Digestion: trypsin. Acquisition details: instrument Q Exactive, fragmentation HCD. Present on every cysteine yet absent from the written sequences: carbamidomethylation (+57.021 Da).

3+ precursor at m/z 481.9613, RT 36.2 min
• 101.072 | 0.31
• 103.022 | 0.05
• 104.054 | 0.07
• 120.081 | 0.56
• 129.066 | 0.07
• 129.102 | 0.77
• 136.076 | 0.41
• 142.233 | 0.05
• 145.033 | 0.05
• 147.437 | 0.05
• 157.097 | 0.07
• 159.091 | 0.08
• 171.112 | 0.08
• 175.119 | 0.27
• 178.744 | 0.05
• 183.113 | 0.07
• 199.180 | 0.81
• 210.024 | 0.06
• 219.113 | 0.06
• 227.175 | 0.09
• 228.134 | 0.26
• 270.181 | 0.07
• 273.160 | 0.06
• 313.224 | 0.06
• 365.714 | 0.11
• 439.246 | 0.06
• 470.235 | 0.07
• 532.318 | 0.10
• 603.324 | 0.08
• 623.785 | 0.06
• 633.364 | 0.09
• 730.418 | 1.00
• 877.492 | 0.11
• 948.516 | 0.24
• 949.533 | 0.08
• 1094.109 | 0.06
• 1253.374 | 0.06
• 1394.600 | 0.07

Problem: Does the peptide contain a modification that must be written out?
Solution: None.

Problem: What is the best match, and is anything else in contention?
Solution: IIIGVAFPTATKGR (confidence 0.99)

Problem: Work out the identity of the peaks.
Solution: 175.12 [y1]; 532.32 [y5]; 633.36 [y6]; 730.42 [y7]; 365.71 [y7++]; 877.49 [y8]; 439.25 [y8++]; 948.52 [y9]; 227.18 [b2]; 199.18 [a2]; 129.10 [int. GV-CO]; 157.10 [int. GV]; 171.11 [int. IG]; 219.11 [int. AF]; 228.13 [int. GVA]; 270.18 [int. IGV]; 120.08 [F immonium]

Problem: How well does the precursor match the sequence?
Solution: The calculated m/z is 481.9609, so the error is +0.8 ppm.

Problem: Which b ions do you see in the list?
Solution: b2.